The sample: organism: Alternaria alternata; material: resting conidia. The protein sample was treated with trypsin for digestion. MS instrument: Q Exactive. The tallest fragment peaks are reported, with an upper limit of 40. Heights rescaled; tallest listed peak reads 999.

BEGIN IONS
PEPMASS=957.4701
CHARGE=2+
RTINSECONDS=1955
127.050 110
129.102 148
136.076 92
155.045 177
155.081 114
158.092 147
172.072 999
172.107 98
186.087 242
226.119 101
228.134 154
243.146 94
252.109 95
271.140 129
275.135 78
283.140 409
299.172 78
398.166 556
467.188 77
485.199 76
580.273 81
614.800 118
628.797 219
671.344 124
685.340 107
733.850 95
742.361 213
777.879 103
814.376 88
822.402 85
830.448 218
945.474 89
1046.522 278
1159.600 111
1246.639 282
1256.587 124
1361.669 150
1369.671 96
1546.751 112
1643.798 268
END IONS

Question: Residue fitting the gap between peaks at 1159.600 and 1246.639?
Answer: The observed gap, 87.039, agrees with the residue mass of serine (S), 87.032.

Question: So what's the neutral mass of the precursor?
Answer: Take the m/z, subtract 1.00728, multiply what remains by 2, and you get 1912.926 Da.

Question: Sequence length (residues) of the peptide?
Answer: Peptide length = 20 residues.

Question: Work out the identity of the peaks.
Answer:
155.045: b2-NH3
155.081: int(PG)
158.092: int(GQ-CO)
172.072: b2
186.087: int(GQ)
228.134: int(LN)
243.146: a3
271.140: b3
275.135: y3
283.140: int(PGQ)
299.172: int(ALN)
398.166: int(PGQD)
485.199: int(PGQDS)
822.402: y17++
830.448: y9
945.474: y10
1046.522: y11
1159.600: y12
1246.639: y13
1361.669: y14
1546.751: y16
1643.798: y17

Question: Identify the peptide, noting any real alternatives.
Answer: GNVPGQDSLTDRASGALNAA [0.99]

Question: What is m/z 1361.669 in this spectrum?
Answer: Peak at m/z 1361.669, assigned y14: the last 14 residues (DSLTDRASGALNAA), charge 1+.

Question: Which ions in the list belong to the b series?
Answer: b2 and b3.